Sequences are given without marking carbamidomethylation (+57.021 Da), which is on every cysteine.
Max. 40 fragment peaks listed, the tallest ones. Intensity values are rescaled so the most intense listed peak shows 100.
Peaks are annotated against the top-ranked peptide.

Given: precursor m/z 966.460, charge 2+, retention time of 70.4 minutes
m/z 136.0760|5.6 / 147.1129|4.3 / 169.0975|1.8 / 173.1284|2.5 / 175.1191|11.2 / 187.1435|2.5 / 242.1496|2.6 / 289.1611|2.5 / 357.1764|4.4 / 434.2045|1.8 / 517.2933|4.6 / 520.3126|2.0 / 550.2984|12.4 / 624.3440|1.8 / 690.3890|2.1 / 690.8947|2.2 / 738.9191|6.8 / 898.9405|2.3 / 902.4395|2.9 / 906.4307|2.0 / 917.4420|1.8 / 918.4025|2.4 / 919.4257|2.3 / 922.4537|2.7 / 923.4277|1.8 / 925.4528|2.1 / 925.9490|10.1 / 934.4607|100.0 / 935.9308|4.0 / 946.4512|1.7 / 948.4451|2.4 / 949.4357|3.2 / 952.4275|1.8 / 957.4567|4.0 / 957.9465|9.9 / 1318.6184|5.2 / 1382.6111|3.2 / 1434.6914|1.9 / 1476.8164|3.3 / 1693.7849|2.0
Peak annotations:
175.1191: y1 +R
550.2984: y4 +VFE
1382.6111: b12
434.2045: y3-NH3
1318.6184: b12-CH4SO
934.4607: prec-CH4SO^2
957.4567: prec-H2O^2
957.9465: prec-NH3^2
Best candidate: RGMSIM[Oxidation]NSFINDVFER (very weak, 35%) or RGM[Oxidation]SIMNSFINDVFER (very weak, 20%) or something else (weak, 45%)

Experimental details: The sample originates from Ectocarpus siliculosus. Proteins were subjected to digestion with trypsin. Spectra were recorded on Q Exactive HF-X using HCD fragmentation.